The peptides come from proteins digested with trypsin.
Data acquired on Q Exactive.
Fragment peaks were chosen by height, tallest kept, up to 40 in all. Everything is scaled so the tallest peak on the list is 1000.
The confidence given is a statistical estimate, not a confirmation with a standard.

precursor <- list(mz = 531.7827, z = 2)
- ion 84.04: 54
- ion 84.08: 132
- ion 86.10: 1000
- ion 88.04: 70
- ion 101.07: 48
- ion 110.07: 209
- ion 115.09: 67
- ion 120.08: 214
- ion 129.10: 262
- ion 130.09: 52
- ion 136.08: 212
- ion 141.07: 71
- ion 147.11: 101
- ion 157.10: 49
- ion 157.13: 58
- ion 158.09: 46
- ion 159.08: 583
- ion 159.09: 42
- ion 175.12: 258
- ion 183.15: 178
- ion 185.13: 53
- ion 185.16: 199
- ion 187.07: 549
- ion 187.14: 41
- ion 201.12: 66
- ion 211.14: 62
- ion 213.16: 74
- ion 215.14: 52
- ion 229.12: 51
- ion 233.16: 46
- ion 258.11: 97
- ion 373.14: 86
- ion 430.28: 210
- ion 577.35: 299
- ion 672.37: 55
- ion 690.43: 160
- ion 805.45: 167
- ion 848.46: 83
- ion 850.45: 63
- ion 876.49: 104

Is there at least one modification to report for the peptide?
Nope.

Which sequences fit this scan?
1. DAADLFGVVR [0.99]

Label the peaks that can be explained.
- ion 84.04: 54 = unknown
- ion 84.08: 132 = unknown
- ion 86.10: 1000 = imm L/I
- ion 88.04: 70 = a1
- ion 101.07: 48 = unknown
- ion 110.07: 209 = unknown
- ion 115.09: 67 = unknown
- ion 120.08: 214 = imm F
- ion 129.10: 262 = int GV-CO
- ion 130.09: 52 = unknown
- ion 136.08: 212 = unknown
- ion 141.07: 71 = unknown
- ion 147.11: 101 = unknown
- ion 157.10: 49 = int GV
- ion 157.13: 58 = unknown
- ion 158.09: 46 = y1-NH3
- ion 159.08: 583 = a2
- ion 159.09: 42 = unknown
- ion 175.12: 258 = y1
- ion 183.15: 178 = unknown
- ion 185.13: 53 = unknown
- ion 185.16: 199 = unknown
- ion 187.07: 549 = b2
- ion 187.14: 41 = unknown
- ion 201.12: 66 = int DL-CO
- ion 211.14: 62 = unknown
- ion 213.16: 74 = unknown
- ion 215.14: 52 = unknown
- ion 229.12: 51 = int DL
- ion 233.16: 46 = unknown
- ion 258.11: 97 = b3
- ion 373.14: 86 = b4
- ion 430.28: 210 = y4
- ion 577.35: 299 = y5
- ion 672.37: 55 = unknown
- ion 690.43: 160 = y6
- ion 805.45: 167 = y7
- ion 848.46: 83 = unknown
- ion 850.45: 63 = unknown
- ion 876.49: 104 = y8

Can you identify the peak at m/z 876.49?
The identity of the m/z 876.49 peak is y8: the last 8 residues (ADLFGVVR), charge 1+.

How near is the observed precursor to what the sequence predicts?
Calculation gives m/z 531.7826, hence an error of +0.3 ppm.